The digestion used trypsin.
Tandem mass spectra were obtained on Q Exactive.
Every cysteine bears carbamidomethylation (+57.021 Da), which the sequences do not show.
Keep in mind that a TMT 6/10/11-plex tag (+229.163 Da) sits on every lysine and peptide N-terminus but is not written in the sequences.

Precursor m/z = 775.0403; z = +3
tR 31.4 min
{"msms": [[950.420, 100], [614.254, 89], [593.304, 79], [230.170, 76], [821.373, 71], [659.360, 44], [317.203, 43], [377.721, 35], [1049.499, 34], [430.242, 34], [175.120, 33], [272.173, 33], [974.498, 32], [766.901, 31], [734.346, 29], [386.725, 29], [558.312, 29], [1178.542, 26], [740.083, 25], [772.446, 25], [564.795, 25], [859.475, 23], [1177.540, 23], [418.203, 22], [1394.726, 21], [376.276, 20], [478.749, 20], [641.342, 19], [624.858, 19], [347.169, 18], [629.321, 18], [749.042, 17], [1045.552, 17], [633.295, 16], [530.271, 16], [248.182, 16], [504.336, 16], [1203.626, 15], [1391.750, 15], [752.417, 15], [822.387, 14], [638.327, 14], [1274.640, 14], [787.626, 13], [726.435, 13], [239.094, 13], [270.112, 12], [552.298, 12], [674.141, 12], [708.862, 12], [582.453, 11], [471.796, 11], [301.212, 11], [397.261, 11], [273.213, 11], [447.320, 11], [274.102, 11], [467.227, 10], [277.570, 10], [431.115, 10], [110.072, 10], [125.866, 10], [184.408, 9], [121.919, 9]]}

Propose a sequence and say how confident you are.
AEGATLSN(deam)ATGAVESTSQAGDR (secure, 99%)

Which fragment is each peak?
y1+ = 175.120, y3+ = 347.169, y4+ = 418.203, y6+ = 633.295, y7+ = 734.346, y8+ = 821.373, y9+ = 950.420, y10+ = 1049.499, y12+ = 1177.540, b1+ = 301.212, b2+ = 430.242, b4+ = 558.312, b5+ = 659.360, b6+ = 772.446, b7+ = 859.475, b8+ = 974.498, b9+ = 1045.552, b11+ = 1203.626, b12+ = 1274.640, b5-H2O+ = 641.342, a1+ = 273.213, SN(deam)A internal = 274.102, whole tag = 230.170, y12+ 13C = 1178.542

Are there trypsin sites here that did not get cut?
The peptide contains none.

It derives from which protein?
Protein kinase C and casein kinase substrate in neurons protein 1 (Pacsin1, Q61644), residues 320 to 341.

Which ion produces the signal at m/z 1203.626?
That's b11+ at m/z 1203.626, in other words the first 11 residues (AEGATLSNATG), charge 1+.

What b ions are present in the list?
b1, b2, b4, b5, b6, b7, b8, b9, b11 and b12.